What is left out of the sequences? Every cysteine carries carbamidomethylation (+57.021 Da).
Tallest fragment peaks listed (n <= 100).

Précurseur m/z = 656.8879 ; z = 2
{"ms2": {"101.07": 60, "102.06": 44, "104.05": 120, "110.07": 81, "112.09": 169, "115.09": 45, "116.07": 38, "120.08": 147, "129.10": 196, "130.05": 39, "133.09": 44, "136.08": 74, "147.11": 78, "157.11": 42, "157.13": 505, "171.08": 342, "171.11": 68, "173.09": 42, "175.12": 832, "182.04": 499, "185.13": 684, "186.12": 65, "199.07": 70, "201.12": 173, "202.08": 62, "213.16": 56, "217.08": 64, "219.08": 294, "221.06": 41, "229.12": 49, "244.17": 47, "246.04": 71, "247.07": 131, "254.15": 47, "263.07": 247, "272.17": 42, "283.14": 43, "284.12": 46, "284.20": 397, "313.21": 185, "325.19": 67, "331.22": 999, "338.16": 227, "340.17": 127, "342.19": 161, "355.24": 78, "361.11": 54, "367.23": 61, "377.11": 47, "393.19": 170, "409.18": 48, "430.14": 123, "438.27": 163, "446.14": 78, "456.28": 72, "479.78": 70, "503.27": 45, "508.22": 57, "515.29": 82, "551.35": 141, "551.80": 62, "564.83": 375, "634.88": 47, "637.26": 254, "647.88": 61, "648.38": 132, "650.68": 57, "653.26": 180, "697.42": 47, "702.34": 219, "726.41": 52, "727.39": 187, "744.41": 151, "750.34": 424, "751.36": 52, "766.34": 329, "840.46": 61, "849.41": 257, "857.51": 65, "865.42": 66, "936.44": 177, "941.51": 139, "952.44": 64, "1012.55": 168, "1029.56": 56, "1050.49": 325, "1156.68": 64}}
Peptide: AIVATLGAIGDRR, probability 99%
Calculated monoisotopic mass: 1311.7623 Da | Precursor mass error: -0.8 ppm | Explained intensity: 46% | Backbone bonds with an ion: 9 of 12 | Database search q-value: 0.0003 | Taxon: Myxococcus xanthus
Peak annotations: 175.12: y1, 331.22: y2, 503.27: y4, 744.41: y7, 857.51: y8, 479.78: y9^2+, 515.29: y10^2+, 564.83: y11^2+, 185.13: b2, 284.20: b3, 355.24: b4, 456.28: b5, 697.42: b8, 157.11: y1-H2O, 313.21: y2-H2O, 726.41: y7-H2O, 727.39: y7-NH3, 840.46: y8-NH3, 941.51: y9-NH3, 1012.55: y10-NH3, 438.27: b5-H2O, 551.35: b6-H2O, 157.13: a2, 647.88: precursor-H2O^2+, 648.38: precursor-NH3^2+, 171.11: int(VA), 173.09: int(AT), 213.16: int(IV), 112.09: imm R-NH3

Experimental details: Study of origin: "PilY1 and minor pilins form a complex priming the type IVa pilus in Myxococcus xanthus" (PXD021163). Origin (species): Myxococcus xanthus DK 1622. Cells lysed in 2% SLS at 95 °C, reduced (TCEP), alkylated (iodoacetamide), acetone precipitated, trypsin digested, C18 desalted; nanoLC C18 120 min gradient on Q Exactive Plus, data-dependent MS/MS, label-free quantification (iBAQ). The protease used was trypsin.